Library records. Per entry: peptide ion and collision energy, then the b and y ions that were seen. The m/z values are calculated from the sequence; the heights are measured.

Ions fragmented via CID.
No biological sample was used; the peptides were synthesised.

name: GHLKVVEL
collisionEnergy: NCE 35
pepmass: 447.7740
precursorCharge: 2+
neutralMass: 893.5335
mz_values: [132.102, 195.088, 261.145, 268.171, 308.172, 317.705, 350.734, 360.213, 382.227, 419.263, 436.267, 459.281, 535.335, 587.376, 634.404, 700.460, 763.446]
intensity_values: [90, 790, 110, 20, 400, 120, 120, 70, 990, 130, 80, 20, 230, 470, 770, 1000, 600]
label: ["y1", "b2", "y2", "b5^2", "b3", "b6^2", "y6^2", "y3", "b7^2", "y7^2", "b4", "y4", "b5", "y5", "b6", "y6", "b7"]

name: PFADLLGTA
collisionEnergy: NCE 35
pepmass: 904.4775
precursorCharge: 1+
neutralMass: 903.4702
mz_values: [316.166, 431.193, 474.292, 544.277, 589.319, 657.361, 660.356, 714.382, 815.430]
intensity_values: [86, 570, 43, 452, 43, 1000, 32, 323, 473]
label: ["b3", "b4", "y5", "b5", "y6", "b6", "y7", "b7", "b8"]

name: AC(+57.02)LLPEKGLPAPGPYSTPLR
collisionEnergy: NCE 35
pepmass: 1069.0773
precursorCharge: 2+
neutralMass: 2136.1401
mz_values: [345.159, 385.256, 458.243, 573.336, 684.339, 727.412, 812.433, 833.452, 840.459, 869.455, 890.473, 897.001, 953.543, 982.021, 982.539, 987.526, 1033.559, 1058.563, 1150.629, 1155.616, 1268.700, 1325.721, 1453.816, 1564.819, 1582.859, 1679.911, 1752.899, 1792.996, 1963.036]
intensity_values: [50, 30, 20, 20, 20, 50, 10, 30, 370, 70, 10, 110, 40, 10, 300, 350, 30, 30, 60, 1000, 100, 440, 90, 20, 20, 370, 20, 20, 10]
label: ["b3", "y3", "b4", "y5", "b6", "y14^2", "b7", "y7", "y16^2", "b8", "y8", "y17^2", "y18^2", "b19^2", "b9", "y9", "y19^2", "y10", "b11", "y11", "y12", "y13", "y14", "b15", "y15", "y16", "b17", "y17", "b19"]

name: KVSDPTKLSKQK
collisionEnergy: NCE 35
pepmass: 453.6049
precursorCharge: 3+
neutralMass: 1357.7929
mz_values: [147.113, 275.171, 302.195, 366.242, 378.716, 403.266, 416.766, 430.230, 435.258, 465.293, 490.298, 522.806, 527.282, 542.822, 566.322, 603.382, 606.851, 615.856, 628.330, 731.477, 756.425]
intensity_values: [29, 14, 43, 29, 14, 29, 29, 739, 130, 1000, 101, 14, 14, 87, 319, 116, 391, 957, 58, 29, 29]
label: ["y1", "y2", "y5^2", "y6^2", "b7^2", "y3", "y7^2", "b4", "b8^2", "y8^2", "y4", "y9^2", "b5", "b10^2", "y10^2", "y5", "b11^2", "y11^2", "b6", "y6", "b7"]

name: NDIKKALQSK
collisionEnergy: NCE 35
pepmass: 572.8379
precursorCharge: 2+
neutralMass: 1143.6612
mz_values: [230.077, 234.145, 343.161, 362.203, 401.761, 458.303, 475.287, 499.785, 515.816, 546.325, 599.351, 670.388, 674.420, 783.472, 802.515, 911.531, 915.599, 998.563]
intensity_values: [146, 104, 292, 62, 62, 1000, 104, 42, 104, 354, 42, 42, 500, 83, 438, 104, 62, 42]
label: ["b2", "y2", "b3", "y3", "y7^2", "y8^2", "y4", "b9^2", "y9^2", "y5", "b5", "b6", "y6", "b7", "y7", "b8", "y8", "b9"]